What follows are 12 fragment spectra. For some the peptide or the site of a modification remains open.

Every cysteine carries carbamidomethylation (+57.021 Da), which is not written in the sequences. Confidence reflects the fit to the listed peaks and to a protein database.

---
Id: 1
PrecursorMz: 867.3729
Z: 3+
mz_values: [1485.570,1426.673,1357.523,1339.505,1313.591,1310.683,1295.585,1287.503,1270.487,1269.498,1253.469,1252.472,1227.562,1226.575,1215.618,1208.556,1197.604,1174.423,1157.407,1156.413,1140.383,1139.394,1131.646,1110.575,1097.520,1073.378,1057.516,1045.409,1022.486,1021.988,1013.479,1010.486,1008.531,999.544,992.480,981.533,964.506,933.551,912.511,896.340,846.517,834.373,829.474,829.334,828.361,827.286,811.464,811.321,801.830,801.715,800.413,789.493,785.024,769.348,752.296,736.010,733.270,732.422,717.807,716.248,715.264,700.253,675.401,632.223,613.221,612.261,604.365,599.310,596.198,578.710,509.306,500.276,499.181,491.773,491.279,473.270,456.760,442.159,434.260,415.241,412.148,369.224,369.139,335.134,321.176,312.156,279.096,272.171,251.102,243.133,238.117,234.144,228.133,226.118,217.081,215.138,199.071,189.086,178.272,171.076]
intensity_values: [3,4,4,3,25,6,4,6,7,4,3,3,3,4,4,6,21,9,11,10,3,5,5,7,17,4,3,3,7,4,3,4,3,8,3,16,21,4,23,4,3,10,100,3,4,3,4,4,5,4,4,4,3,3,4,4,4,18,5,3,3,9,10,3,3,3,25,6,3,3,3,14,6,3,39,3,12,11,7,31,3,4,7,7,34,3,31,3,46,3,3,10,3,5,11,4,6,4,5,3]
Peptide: DYYGNSGSNDTLSEST(+79.97)PGALGLSSK
How sure: near certain
Chemical formula: C105H163N28O47P
Calculated mass: 2599.0963 Da
Intensity explained: 71%
Bonds covered: 18 of 24
Precursor neutral mass: 2599.097 Da
What each peak is:
y9 829.47
a2 251.10
y5 491.28
y3 321.18
y9++ 415.24
b2 279.10
y13 1313.59
y6 604.37
y10-H3PO4 912.51
y8 732.42
y11 1097.52
y11-H3PO4++ 500.28
y10-H3PO4++ 456.76
b11-NH3 1157.41
int(DT) 217.08
b3 442.16
y2 234.14
y7 675.40
b11-H2O 1156.41
b6 700.25
b11 1174.42
y11-H3PO4 999.54
int(YGN) 335.13
b12-NH3 1270.49
y4 434.26
b4 499.18
int(DT-H2O) 199.07
y12-H2O 1208.56
b12 1287.50
int(PGA) 226.12
y10 1010.49
b10 1073.38
y9-H2O 811.46
y14 1426.67
int(DT-CO) 189.09
b13-NH3 1357.52
int(TL) 215.14
y13-H2O 1295.59
y13-H3PO4 1215.62
b12-H2O 1269.50
b5 613.22
b14-H2O 1485.57
int(PGALGL) 509.31
y5-H2O 473.27
b5-NH3 596.20
b8-NH3 827.29
y10-H2O 992.48

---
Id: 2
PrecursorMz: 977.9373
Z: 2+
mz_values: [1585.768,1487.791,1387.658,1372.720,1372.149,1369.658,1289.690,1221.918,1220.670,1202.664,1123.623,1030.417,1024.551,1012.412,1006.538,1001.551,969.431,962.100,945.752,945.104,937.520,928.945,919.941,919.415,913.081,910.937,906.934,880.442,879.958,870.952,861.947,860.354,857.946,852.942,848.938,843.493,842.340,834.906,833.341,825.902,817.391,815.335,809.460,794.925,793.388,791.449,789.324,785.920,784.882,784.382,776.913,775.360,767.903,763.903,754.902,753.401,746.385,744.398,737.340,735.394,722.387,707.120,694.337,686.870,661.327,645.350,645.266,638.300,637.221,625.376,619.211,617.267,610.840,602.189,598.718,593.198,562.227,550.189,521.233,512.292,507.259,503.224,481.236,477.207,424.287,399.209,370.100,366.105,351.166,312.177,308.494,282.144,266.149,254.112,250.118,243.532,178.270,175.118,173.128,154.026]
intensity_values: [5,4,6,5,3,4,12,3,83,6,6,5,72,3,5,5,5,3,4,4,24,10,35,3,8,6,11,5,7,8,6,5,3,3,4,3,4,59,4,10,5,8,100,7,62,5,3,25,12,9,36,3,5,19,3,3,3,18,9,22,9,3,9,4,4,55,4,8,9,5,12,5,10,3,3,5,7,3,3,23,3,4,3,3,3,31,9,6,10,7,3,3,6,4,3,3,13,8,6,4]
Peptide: STT(+79.97)PTS(+79.97)PVSQPSIISHR
How sure: toss-up
Also possible: S(+79.97)TTPTS(+79.97)PVSQPSIISHR, toss-up; ST(+79.97)TPTS(+79.97)PVSQPSIISHR, long shot
Localization is not certain.
Precursor neutral mass: 1953.860 Da
What each peak is (first sequence):
y7 809.46
y11 1220.67
y9 1024.55
y14++ 793.39
y15-H3PO4++ 834.91
y12-H3PO4++ 645.35
y3 399.21
y8 937.52
y4 512.29
y14-H3PO4++ 744.40
y14-H2O++ isotope 784.88
y12-H3PO4 1289.69
precursor-H3PO4++ 928.95
y11++ 610.84
b6-H3PO4 637.22
b3 370.10
y14-H2O++ 784.38
y12++ 694.34
y1 175.12
y2 312.18
int(PTS(+79.97)PV) 562.23
int(PTS(+79.97)) 366.11
y12 1387.66
y11-H2O 1202.66
y10 1123.62
y14 1585.77
y9-H2O 1006.54
y7-H2O 791.45
y5 625.38
y14-H3PO4 1487.79
y12-H2O 1369.66
b8-H3PO4 833.34
b5-H2O 550.19

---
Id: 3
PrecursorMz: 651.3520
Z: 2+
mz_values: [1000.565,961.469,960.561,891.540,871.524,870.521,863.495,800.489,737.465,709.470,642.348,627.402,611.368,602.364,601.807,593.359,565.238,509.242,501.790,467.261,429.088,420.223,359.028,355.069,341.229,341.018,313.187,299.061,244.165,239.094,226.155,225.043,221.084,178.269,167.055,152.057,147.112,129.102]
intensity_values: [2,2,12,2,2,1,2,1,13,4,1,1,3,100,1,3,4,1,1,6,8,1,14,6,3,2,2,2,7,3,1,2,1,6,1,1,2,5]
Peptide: unidentified
Precursor neutral mass: 1300.689 Da

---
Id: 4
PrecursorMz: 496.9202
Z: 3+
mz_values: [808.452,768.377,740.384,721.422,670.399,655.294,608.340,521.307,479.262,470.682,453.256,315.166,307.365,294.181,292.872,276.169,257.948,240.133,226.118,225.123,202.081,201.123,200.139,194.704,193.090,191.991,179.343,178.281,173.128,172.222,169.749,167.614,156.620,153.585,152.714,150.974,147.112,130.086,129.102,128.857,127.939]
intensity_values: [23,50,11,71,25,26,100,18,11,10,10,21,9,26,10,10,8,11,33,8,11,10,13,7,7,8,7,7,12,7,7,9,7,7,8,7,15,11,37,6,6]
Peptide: AKLS(+79.97)NSSLSNLFK
How sure: likely
Also possible: AKLSNS(+79.97)SLSNLFK, long shot
Localization is not certain.
Precursor neutral mass: 1487.739 Da
What each peak is (first sequence):
y5 608.34
y6 721.42
y1-H2O 129.10
y2 294.18
y7 808.45
int(LSN) 315.17
y4 521.31
y1 147.11
b2 200.14
y1-NH3 130.09
y2-H2O 276.17

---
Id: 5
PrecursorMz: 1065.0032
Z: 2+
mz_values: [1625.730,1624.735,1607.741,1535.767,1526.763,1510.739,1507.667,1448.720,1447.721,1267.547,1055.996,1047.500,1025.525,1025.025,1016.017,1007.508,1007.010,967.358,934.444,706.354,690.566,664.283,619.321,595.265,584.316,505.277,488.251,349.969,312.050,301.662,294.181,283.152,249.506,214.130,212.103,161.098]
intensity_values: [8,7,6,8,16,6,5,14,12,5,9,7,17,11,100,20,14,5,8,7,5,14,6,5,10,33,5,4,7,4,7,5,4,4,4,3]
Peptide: RGS(+79.97)TISPTTTINNSNPNFK
How sure: very likely
Also possible: RGST(+79.97)ISPTTTINNSNPNFK, long shot
Localization is not certain.
Chemical formula: C86H142N27O34P
Calculated mass: 2127.9950 Da
Intensity explained: 68%
Bonds covered: 8 of 18
Precursor neutral mass: 2127.992 Da
What each peak is (first sequence):
precursor-H3PO4++ 1016.02
y4 505.28
b15-H3PO4 1526.76
y13 isotope 1448.72
b6-H2O 664.28
y13 1447.72
b6-H3PO4 584.32
precursor-H2O++ 1056.00
b15 isotope 1625.73
y8 934.44
y6 706.35
b15 1624.74
y2 294.18
y5 619.32
b5 595.27
b3-H3PO4 283.15
y4-NH3 488.25
b2 214.13
int(NP) 212.10

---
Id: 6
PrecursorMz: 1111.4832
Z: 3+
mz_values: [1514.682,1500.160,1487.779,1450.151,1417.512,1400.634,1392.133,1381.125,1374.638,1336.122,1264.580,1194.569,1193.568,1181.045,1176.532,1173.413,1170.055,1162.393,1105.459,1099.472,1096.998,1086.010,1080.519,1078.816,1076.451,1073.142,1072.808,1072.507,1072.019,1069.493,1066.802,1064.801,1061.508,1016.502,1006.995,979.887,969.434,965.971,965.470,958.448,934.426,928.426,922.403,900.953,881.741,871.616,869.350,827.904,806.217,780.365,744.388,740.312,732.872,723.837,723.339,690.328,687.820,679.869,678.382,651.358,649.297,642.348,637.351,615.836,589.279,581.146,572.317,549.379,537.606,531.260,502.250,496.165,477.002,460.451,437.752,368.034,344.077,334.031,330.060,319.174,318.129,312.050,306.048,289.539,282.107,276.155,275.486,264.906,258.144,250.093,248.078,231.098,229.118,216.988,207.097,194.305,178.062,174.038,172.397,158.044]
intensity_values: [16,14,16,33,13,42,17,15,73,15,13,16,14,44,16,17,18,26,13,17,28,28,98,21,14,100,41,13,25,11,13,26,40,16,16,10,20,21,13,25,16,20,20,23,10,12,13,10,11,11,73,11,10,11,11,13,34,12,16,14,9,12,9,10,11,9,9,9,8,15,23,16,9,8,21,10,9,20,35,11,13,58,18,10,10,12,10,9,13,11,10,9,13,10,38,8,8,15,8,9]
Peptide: KQQHRPVPATSAGEPTDETEPES(+79.97)DTEVETS
How sure: toss-up
Also possible: KQQHRPVPATSAGEPTDETEPESDT(+79.97)EVETS, toss-up
Localization is not certain.
Precursor neutral mass: 3331.428 Da
What each peak is (first sequence):
b20++ 1080.52
b14++ 744.39
b26-H3PO4++ 1400.63
y2 207.10
b27-H3PO4++ 1450.15
b20-NH3++ 1072.02
b17++ 900.95
b7++ 437.75
b18++ isotope 965.97
precursor-H3PO4+++ 1078.82
y10 1173.41
b19-H2O++ 1007.00
b5 678.38
b14 1487.78
b28-H3PO4++ 1514.68
b25-H3PO4++ 1336.12
b12++ 651.36
b22++ 1193.57
y3-H2O 318.13
b18++ 965.47
b20-NH3++ isotope 1072.51
b13++ 679.87
b12-H2O++ 642.35
b11++ 615.84
b10++ 572.32

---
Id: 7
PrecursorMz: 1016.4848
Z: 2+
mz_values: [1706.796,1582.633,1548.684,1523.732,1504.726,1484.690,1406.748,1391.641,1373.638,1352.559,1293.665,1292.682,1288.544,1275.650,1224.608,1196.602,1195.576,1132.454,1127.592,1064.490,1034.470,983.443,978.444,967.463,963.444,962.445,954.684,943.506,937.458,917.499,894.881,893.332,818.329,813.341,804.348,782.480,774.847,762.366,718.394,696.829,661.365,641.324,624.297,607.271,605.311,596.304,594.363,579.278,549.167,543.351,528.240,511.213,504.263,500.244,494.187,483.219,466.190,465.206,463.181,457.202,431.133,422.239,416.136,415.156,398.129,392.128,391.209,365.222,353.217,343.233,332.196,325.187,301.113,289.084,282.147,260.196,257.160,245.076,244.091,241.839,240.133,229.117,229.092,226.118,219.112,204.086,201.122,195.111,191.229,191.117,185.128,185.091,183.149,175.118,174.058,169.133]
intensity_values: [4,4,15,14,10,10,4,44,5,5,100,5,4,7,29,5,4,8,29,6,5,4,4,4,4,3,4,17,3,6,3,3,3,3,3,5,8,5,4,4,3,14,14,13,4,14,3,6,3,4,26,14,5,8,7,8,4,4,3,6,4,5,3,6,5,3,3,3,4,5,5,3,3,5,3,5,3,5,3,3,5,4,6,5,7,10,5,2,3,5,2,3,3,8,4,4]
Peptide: ADNNLLPS(+79.97)PSPQLTEDIK
How sure: very likely
Chemical formula: C84H139N22O34P
Calculated mass: 2030.9562 Da
Intensity explained: 49%
Bonds covered: 10 of 17
Precursor neutral mass: 2030.955 Da
What each peak is:
y12-H3PO4 1293.67
y12 1391.64
y10 1127.59
b5 528.24
y8 943.51
b5-NH3 511.21
b6 641.32
b6-NH3 624.30
y13 1504.73
a5 500.24
b4 415.16
int(DNNL) 457.20
int(NN) 229.09
int(PQ) 226.12
y4 504.26
int(DI-CO) 201.12
y12-H2O 1373.64
b4-NH3 398.13
y11-H3PO4 1196.60
int(ED) 245.08
y2 260.20
y13-H3PO4 1406.75
y5 605.31
y6 718.39
int(DI) 229.12
b3 301.11
int(PS) 185.09
int(PSP) 282.15

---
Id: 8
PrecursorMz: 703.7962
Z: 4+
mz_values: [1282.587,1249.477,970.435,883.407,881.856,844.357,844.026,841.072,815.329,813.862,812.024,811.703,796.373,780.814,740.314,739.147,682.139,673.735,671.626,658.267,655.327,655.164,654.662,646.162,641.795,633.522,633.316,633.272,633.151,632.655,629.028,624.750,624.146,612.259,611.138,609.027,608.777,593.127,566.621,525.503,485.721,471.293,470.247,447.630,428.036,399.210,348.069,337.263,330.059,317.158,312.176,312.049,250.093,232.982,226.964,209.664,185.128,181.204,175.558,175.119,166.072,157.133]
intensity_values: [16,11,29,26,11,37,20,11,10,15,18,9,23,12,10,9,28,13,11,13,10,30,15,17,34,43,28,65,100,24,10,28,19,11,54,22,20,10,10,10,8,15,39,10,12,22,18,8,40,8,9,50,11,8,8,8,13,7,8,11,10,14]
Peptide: unassigned
Precursor neutral mass: 2811.156 Da

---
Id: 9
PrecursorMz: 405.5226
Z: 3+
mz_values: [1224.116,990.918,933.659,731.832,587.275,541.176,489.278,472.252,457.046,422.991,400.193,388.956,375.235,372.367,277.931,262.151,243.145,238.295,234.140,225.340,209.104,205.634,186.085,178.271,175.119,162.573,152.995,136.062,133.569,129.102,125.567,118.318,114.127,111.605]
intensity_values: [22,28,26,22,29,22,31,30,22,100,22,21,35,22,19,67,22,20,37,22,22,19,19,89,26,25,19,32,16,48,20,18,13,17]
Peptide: SRSS(+79.97)IDNISR
How sure: toss-up
Also possible: S(+79.97)RSSIDNISR, long shot; SRS(+79.97)SIDNISR, long shot
Localization is not certain.
Precursor neutral mass: 1213.546 Da
What each peak is (first sequence):
y2 262.15
y3 375.24
y4 489.28
y4-NH3 472.25
y5-NH3 587.28
y1 175.12
b4-H3PO4 400.19

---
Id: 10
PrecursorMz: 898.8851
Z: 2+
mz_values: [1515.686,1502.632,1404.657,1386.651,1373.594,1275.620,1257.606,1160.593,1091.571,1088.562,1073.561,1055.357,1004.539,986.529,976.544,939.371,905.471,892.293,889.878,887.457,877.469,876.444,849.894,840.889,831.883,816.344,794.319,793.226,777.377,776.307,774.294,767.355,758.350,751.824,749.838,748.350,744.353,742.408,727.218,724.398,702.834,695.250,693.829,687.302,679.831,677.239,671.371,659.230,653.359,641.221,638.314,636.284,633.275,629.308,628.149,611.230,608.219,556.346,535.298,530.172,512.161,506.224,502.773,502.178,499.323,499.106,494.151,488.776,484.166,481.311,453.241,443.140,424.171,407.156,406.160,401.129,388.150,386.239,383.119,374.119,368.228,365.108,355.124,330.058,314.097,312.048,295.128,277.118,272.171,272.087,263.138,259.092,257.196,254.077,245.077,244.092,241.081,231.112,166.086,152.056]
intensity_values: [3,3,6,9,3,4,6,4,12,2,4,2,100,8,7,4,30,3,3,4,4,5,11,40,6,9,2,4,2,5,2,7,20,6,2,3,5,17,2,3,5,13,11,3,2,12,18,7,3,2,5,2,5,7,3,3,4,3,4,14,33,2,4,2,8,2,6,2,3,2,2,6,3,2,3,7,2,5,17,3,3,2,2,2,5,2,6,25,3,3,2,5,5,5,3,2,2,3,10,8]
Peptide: KKELGDAYVSS(+79.97)DEEF
How sure: very likely
Chemical formula: C75H114N17O32P
Calculated mass: 1795.7553 Da
Intensity explained: 57%
Bonds covered: 12 of 14
Precursor neutral mass: 1795.756 Da
What each peak is:
b9 1004.54
b8 905.47
y2-H2O 277.12
b6 671.37
b7 742.41
y6-H3PO4 695.25
b10 1091.57
precursor-H3PO4++ 849.89
y1 166.09
b14++ 816.34
b4 499.32
b9-H2O 986.53
a9 976.54
b14-H3PO4++ 767.36
b13-H3PO4 1404.66
y2 295.13
b13++ 751.82
b3 386.24
b13-H3PO4++ 702.83
b2 257.20
b12-H3PO4++ 638.31
int(EE) 259.09
y5-H3PO4 608.22
b12-H3PO4 1275.62
b8-H2O 887.46
y6 793.23
b11-H3PO4 1160.59
b9++ 502.77
b10-H2O 1073.56
a8 877.47
int(DEE) 374.12
b12 1373.59
b12++ 687.30
b5 556.35
precursor-H2O++ 889.88
b7-H2O 724.40
int(DE) 245.08
y7 892.29
y3 424.17
b3-H2O 368.23
y3-H2O 406.16
b6-H2O 653.36
b13 1502.63
int(EE-H2O) 241.08
int(SS(+79.97)DE) 499.11
y8 1055.36
b8++ 453.24
int(GDA) 244.09
int(GDAY) 407.16
b4-H2O 481.31
int(YV) 263.14
y7-H3PO4 794.32

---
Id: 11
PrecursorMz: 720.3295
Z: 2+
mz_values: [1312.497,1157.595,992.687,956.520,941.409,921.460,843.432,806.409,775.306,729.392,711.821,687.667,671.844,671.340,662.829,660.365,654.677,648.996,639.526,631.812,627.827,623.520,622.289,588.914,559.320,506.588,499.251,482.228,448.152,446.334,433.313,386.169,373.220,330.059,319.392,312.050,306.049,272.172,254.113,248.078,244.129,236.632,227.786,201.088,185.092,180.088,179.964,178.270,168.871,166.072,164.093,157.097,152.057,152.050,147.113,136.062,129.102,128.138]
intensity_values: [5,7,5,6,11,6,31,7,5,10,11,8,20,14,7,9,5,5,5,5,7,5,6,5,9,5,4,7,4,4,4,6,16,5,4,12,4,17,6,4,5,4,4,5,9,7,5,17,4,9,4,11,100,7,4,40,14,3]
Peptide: SPSNLNS(+79.97)TSVTPR
How sure: very likely
Chemical formula: C55H95N18O25P
Calculated mass: 1438.6453 Da
Intensity explained: 38%
Bonds covered: 7 of 12
Precursor neutral mass: 1438.644 Da
What each peak is:
y8-H3PO4 843.43
precursor-H3PO4++ isotope 671.84
y2 272.17
y3 373.22
precursor-H3PO4++ 671.34
a2 157.10
y8 941.41
precursor-NH3++ 711.82
y7-H3PO4 729.39
y5 559.32
b2 185.09
y6 660.37
y12-H3PO4++ 627.83
y11-H3PO4 1157.60
b5-NH3 482.23
y9-H3PO4 956.52
b3-H2O 254.11
b4 386.17
a3 244.13
b5 499.25

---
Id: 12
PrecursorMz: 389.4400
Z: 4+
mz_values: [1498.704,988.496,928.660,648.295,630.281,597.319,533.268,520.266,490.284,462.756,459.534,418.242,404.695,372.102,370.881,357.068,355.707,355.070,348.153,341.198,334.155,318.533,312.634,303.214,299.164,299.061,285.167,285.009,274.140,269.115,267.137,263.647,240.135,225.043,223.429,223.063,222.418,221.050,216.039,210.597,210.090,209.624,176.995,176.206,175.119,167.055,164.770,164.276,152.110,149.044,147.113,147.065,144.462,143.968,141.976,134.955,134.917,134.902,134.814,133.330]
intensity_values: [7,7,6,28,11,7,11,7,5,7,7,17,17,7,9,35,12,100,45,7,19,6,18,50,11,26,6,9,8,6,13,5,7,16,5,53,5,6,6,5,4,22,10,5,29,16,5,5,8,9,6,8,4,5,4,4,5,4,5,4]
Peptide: RRS(+79.97)SGALVDDDKR
How sure: toss-up
Also possible: RRSS(+79.97)GALVDDDKR, toss-up
Localization is not certain.
Precursor neutral mass: 1553.731 Da
What each peak is (first sequence):
y2 303.21
b6++ 348.15
y1 175.12
y5 648.30
y3++ 209.62
b5++ 312.63
b7++ 404.70
y3 418.24
y4++ 267.14
b7-H3PO4++ 355.71
b6-H3PO4++ 299.16
y5-H2O 630.28
y4 533.27
y2++ 152.11
b6-H3PO4 597.32
b9-H3PO4++ 462.76
y9 988.50
b10-H3PO4++ 520.27
b5-H3PO4++ 263.65

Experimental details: Organisms in this study: Saccharomyces cerevisiae and Homo sapiens. Spectra were acquired on Orbitrap Fusion Lumos.